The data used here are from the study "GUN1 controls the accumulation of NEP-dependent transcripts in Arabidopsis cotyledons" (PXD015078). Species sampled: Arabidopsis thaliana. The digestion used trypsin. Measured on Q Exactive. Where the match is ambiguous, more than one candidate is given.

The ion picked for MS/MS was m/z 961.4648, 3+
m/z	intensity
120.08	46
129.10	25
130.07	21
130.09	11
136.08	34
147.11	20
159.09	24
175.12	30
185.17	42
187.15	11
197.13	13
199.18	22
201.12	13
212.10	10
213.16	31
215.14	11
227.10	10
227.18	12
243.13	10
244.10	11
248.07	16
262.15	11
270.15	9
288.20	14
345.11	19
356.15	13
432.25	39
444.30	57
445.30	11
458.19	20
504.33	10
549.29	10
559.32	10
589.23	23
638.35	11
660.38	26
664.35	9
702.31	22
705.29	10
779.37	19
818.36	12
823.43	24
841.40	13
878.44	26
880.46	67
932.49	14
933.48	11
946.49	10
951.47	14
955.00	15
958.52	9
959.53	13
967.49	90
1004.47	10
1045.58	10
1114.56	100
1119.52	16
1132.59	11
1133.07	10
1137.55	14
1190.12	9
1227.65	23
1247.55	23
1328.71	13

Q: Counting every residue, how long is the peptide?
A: The peptide has 26 residues.

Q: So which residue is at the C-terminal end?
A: R, that is, arginine.

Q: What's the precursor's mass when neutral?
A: It comes to 2881.373 Da, via (m/z − 1.00728) × 3.

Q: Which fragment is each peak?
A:
- 175.12: y_1
- 288.20: y_2
- 444.30: y_4
- 559.32: y_5
- 660.38: y_6
- 823.43: y_7
- 880.46: y_8
- 967.49: y_9
- 1114.56: y_10
- 1227.65: y_11
- 213.16: b_2
- 951.47: b_8
- 1137.55: b_9
- 185.17: a_2
- 187.15: int TL-28
- 197.13: int TL-18
- 201.12: int SL
- 215.14: int TL
- 244.10: int ADG
- 120.08: immonium F
- 136.08: immonium Y
- 159.09: immonium W

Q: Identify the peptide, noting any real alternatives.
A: VIYC(+57.02)TSLNWSADGSTLFSGYTDGVIR, 99%

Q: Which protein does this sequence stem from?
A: Small ribosomal subunit protein RACK1z (RACK1A, O24456), residues 295 to 320.